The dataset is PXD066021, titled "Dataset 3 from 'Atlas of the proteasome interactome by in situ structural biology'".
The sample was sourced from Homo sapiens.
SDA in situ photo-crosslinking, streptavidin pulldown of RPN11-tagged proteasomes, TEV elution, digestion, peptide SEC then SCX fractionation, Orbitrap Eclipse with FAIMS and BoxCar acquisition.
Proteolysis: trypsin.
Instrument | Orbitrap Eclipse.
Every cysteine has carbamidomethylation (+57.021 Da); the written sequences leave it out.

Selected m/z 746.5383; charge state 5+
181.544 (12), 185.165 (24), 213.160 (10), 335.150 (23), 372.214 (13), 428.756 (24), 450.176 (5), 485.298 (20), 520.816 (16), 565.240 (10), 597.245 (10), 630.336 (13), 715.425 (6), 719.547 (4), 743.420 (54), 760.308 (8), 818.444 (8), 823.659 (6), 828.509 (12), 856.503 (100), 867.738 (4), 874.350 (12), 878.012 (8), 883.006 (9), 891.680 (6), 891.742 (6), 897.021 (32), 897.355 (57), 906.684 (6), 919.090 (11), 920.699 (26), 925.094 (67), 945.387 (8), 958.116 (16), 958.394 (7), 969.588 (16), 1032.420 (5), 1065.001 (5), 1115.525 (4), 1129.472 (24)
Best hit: RPYGVGLLIAGYDDM[+15.9949]GPHIFQTCPSANYFDCR plus a sodium ion in place of a proton (+21.982 Da), site not determined [0.35]
Precursor neutral mass: 3727.655 Da
Fragment matches: 335.150: y2, 372.214: b7^2+, 428.756: b8^2+, 450.176: y3, 485.298: b9^2+, 520.816: b10^2+, 565.240: y9^2+, 597.245: y4, 630.336: b6, 715.425: a7, 743.420: b7, 760.308: y5, 823.659: y20^3+, 828.509: a8, 856.503: b8, 874.350: y6, 878.012: y21^3+, 897.021: y22^3+, 897.355: y22^3+ iso1, 920.699: y23^3+, 945.387: y7, 958.394: y24^3+, 969.588: b9, 1032.420: y8, 1129.472: y9